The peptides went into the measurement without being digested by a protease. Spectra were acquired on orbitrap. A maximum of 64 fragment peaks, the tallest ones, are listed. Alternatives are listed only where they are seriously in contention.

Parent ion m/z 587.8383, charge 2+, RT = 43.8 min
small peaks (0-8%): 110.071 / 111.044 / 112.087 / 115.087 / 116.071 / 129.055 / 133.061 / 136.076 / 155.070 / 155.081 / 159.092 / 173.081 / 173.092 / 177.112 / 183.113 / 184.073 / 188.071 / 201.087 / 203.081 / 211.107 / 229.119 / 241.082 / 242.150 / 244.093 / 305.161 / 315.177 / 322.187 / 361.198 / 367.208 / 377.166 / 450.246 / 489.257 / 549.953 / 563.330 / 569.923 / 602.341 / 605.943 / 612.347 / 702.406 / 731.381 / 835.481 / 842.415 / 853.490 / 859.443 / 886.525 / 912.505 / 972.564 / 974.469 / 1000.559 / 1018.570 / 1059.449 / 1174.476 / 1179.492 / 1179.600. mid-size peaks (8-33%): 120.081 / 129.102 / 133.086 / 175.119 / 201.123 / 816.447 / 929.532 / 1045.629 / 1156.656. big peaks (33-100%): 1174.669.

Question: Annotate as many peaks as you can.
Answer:
immonium R-NH3	112.087
immonium F	120.081
y1	175.119
a2	201.123
b2-H2O	211.107
b2	229.119
y2-NH3	305.161
y2	322.187
y3	450.246
y4	563.330
b5	612.347
y5-NH3	702.406
y6-NH3	816.447
b7-H2O	835.481
b7	853.490
y7-NH3	929.532
a8	972.564
b8	1000.559
y8	1045.629
parent	1174.669

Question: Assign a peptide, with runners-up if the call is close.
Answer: EVLNRIQFR, probability 0.99
Probably co-isolated: AEDQELQRW, 2+, precursor 587.78. Ions: b2 201.087, y2 361.198, y3 489.257, y4 602.341, y5 731.381, y6 859.443, y7 974.469